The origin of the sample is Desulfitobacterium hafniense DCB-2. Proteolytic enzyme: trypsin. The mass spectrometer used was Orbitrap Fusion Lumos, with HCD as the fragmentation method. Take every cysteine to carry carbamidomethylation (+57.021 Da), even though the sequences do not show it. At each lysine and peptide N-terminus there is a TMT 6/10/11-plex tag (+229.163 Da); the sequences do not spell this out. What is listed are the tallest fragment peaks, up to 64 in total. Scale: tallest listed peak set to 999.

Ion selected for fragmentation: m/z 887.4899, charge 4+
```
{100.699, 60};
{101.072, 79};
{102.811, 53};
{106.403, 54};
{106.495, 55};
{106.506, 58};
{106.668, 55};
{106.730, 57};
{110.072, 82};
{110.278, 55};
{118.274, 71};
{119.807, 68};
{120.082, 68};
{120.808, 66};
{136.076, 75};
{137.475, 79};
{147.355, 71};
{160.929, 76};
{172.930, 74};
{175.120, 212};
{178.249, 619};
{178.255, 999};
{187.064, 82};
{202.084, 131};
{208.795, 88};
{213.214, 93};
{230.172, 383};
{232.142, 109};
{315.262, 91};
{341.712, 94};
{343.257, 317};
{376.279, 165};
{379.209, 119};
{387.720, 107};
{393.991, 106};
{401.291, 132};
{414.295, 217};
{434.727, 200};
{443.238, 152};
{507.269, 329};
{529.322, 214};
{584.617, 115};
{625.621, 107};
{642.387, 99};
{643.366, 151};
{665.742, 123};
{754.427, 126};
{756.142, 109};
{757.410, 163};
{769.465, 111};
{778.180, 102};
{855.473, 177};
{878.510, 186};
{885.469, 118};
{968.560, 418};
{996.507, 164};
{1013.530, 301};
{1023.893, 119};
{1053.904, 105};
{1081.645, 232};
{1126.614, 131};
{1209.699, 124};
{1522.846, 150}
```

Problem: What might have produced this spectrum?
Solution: LADNNQQLLLANSELSAANQQILTTHDLLR, probability 0.99

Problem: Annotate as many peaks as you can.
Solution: 175.120 = y1 | 401.291 = y3 | 754.427 = y6 | 855.473 = y7 | 968.560 = y8 | 1081.645 = y9 | 1209.699 = y10 | 1522.846 = y13 | 343.257 = b1 | 414.295 = b2 | 529.322 = b3 | 643.366 = b4 | 757.410 = b5 | 885.469 = b6 | 1013.530 = b7 | 1126.614 = b8 | 996.507 = b7-NH3 | 315.262 = a1 | 101.072 = Q immonium | 110.072 = H immonium | 230.172 = intact tag

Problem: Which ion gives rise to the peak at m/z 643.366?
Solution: The signal at m/z 643.366 corresponds to b4, namely the first 4 residues (LADN), charge 1+.